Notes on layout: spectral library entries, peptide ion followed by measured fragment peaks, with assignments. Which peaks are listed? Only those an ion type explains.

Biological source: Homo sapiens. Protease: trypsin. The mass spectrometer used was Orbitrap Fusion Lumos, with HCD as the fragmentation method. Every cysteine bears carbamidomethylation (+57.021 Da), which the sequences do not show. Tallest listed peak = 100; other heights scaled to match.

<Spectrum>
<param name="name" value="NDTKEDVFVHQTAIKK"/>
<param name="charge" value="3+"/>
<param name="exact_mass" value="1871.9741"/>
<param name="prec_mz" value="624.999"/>
<m_z>110.071 120.081 129.102 130.086 147.113 202.082 213.050 230.077 230.149 242.186 257.196 275.207 313.113 331.124 388.292 413.250 459.329 462.784 514.957 536.319 548.640 548.974 560.376 585.851 586.983 588.261 593.279 618.995 619.324 643.365 657.309 671.409 688.434 698.881 703.289 707.829 707.887 708.332 734.348 734.846 743.351 771.934 799.891 802.356 813.453 822.459 825.494 863.940 879.966 924.558 949.424 1048.492 1071.626</m_z>
<intensity>21.75 14.10 84.56 21.33 49.87 8.67 3.52 34.40 11.63 4.66 8.24 21.52 16.71 9.76 4.20 46.54 4.74 12.61 3.68 14.70 40.84 52.59 21.55 23.52 18.62 7.02 18.48 57.36 100.00 14.01 11.47 8.03 40.43 10.23 25.30 4.83 68.14 7.43 16.85 18.03 37.35 35.94 28.86 25.96 3.55 36.84 47.38 15.64 8.30 12.35 25.85 25.18 10.26</intensity>
<ion>"imm H" "imm F" "y1-H2O" "y1-NH3" "y1" "a2" "b2-NH3" "b2" "int(TK)" "int(IK)" "y2-H2O" "y2" "b3-H2O" "b3" "y3" "y7 2+" "y4" "y8 2+" "y13 3+" "y9 2+" "y14 3+" "y14 3+ M+1" "y5" "y10 2+" "y15 3+" "b5" "b10 2+" "prec-H2O 3+" "prec-NH3 3+" "y11 2+" "b11 2+" "y6-NH3" "y6" "y12-H2O 2+" "b6" "b12 2+" "y12 2+" "b12 2+ M+1" "b13-H2O 2+" "b13-H2O 2+ M+1" "b13 2+" "y13 2+" "b14 2+" "b7" "y14-H2O 2+" "y14 2+" "y7" "b15 2+" "y15 2+" "y8" "b8" "b9" "y9"</ion>
</Spectrum>
Confidence: confident, 99%

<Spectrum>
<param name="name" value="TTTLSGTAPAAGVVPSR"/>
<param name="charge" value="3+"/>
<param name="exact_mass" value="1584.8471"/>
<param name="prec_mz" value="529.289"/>
<m_z>169.097 185.091 187.144 201.123 203.102 215.139 228.134 240.134 359.204 427.247 458.271 557.340 614.361 685.401 715.363 733.374 756.436 853.491</m_z>
<intensity>22.04 9.94 14.27 7.03 13.07 9.24 10.68 22.80 85.32 53.22 64.76 20.96 100.00 61.58 22.37 8.70 35.99 41.60</intensity>
<ion>"int(AP)" "b2-H2O" "int(TL-CO)" "int(LS)" "b2" "int(TL)" "int(AGV)" "int(APA)" "y3" "y9 2+" "y4" "y5" "y6" "y7" "b8-H2O" "b8" "y8" "y9"</ion>
</Spectrum>
Confidence: confident, 99%